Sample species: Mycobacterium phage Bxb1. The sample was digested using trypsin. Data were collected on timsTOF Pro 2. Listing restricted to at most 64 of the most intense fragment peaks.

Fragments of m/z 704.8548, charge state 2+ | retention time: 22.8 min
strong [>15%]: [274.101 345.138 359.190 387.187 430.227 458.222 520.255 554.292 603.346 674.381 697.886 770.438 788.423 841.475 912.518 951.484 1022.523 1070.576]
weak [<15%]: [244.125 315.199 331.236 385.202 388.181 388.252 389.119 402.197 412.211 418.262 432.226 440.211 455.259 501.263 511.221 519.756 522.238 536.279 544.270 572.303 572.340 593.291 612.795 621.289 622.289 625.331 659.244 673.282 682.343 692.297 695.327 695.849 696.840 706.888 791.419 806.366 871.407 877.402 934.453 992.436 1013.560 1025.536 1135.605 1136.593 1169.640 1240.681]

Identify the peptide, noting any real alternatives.
TGDIAYNANASAIK, probability 0.99

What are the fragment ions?
b3	274.101
y3	331.236
a4	359.190
b4	387.187
y4	418.262
a5	430.227
b5-H2O	440.211
b5	458.222
a6	593.291
y6	603.346
b6	621.289
y7	674.381
p-H2O++	695.849
y8	788.423
b8	806.366
y9-NH3	934.453
y9	951.484
y10	1022.523
y11	1135.605